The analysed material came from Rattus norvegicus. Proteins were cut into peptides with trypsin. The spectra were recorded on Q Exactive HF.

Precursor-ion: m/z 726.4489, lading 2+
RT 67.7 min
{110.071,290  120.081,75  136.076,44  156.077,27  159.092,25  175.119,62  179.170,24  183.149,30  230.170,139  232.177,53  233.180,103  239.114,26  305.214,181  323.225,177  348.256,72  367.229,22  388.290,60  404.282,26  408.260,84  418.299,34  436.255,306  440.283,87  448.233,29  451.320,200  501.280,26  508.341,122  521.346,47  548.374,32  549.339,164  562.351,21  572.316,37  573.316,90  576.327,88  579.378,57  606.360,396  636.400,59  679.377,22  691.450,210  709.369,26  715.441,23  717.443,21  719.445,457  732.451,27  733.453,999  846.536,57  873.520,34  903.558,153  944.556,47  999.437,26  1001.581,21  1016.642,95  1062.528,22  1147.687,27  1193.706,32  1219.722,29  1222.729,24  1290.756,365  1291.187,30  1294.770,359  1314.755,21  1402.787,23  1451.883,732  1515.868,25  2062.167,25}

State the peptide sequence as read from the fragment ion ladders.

The 2+ precursor at m/z 726.4489 corresponds to a neutral mass of 1450.883 Da.

Reading from the C-terminal end, the y series starts at water plus a proton (19.018):
y1 451.320: +432.302 = K(+304.21)
y2 508.341: +57.021 = G
y3 579.378: +71.037 = A
y4 636.400: +57.022 = G
y5 733.453: +97.053 = P
y6 846.536: +113.083 = L/I
y7 903.558: +57.022 = G
y8 1016.642: +113.084 = L/I
From the end of the y ladder to the whole peptide (MH+): 435.25 = M with the terminal +304.21

b ladder (N-terminus first), start = proton (1.007):
b1 436.255: +435.248 = M with the terminal +304.21
b2 549.339: +113.084 = L/I
b3 606.360: +57.021 = G
b4 719.445: +113.085 = L/I
b6 873.520: +154.075 = a gap that may be G + P (this step gives no order)
b7 944.556: +71.036 = A
b8 1001.581: +57.025 = G
From the last b ion up to MH+ less water: 432.30 = K(+304.21)

The spectrum is assigned to [+304.2071]-MIGLPGAGK[+304.2071], calculated mass 1450.883 Da. Note that the steps do not separate L from I.

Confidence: 99%
Explained peaks:
  305.214 tag ion
  367.229 y5++
  408.260 a1
  436.255 b1
  451.320 y1
  508.341 y2
  521.346 a2
  549.339 b2
  562.351 y3-NH3
  579.378 y3
  606.360 b3
  636.400 y4
  691.450 a4
  717.443 p-H2O++
  719.445 b4
  733.453 y5
  846.536 y6
  873.520 b6
  903.558 y7
  944.556 b7
  1001.581 b8
  1016.642 y8
  1451.883 p